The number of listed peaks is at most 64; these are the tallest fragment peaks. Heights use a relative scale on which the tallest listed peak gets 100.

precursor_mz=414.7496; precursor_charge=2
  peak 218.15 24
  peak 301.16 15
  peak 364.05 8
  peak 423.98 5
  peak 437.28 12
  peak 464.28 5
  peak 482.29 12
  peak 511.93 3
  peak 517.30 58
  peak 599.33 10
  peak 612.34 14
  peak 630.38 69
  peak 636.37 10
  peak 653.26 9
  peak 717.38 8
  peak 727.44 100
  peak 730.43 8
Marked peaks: y2 (218.15) | y5 (517.30) | y6 (630.38) | y7 (727.44) | b5 (482.29) | b5-H2O (464.28)
Match: TPLGLEAK [strong, 90%]
Modifications: none; Elemental formula: C37H65N9O12; Calculated mass: 827.4753 Da; Precursor mass error: +11.3 ppm; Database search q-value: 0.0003; Precursor neutral mass: 827.485 Da; Order not fixed by the main ion series: G4-L5, A7-K8

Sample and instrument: Cleaved with trypsin. The data come from Q Exactive.